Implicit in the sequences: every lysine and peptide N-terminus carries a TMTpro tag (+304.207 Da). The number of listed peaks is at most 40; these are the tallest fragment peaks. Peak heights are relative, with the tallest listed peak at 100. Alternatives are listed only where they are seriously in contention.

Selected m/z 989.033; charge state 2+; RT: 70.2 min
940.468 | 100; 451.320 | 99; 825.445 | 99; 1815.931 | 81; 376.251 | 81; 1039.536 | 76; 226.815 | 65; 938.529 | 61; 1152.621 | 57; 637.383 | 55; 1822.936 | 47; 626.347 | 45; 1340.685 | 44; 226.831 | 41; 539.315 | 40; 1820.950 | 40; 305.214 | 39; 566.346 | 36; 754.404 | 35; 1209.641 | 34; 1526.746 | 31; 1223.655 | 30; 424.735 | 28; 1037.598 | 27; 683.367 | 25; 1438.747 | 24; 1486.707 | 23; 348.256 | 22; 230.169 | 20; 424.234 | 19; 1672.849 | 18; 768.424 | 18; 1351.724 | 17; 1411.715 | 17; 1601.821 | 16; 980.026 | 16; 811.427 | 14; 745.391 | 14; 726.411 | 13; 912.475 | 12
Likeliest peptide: AYSGAGEVLGMADK [99%]
Matched intensity: 75% | Bond coverage: 13 of 13 | Taxon: Bdellovibrio bacteriovorus | Observed mass: 1976.051 Da
Ion assignments:
  305.214 tag ion
  348.256 a1
  376.251 b1
  451.320 y1
  539.315 b2
  566.346 y2
  626.347 b3
  637.383 y3
  683.367 b4
  726.411 a5
  754.404 b5
  768.424 y4
  811.427 b6
  825.445 y5
  912.475 a7
  938.529 y6
  940.468 b7
  980.026 precursor-18^2
  1037.598 y7
  1039.536 b8
  1152.621 b9
  1209.641 b10
  1223.655 y9
  1340.685 b11
  1351.724 y11
  1411.715 b12
  1438.747 y12
  1526.746 b13
  1601.821 y13

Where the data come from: The sample was sourced from Bdellovibrio bacteriovorus HD100. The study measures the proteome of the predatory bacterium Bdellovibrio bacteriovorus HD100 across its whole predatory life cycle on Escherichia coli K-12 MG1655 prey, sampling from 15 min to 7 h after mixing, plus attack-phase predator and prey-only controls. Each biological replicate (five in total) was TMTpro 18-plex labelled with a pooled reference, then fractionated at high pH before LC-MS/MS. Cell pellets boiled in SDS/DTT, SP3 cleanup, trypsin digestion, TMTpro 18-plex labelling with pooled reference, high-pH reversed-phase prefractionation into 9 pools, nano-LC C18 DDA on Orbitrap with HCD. Proteolytic enzyme: trypsin. Instrument used: Orbitrap Fusion Lumos.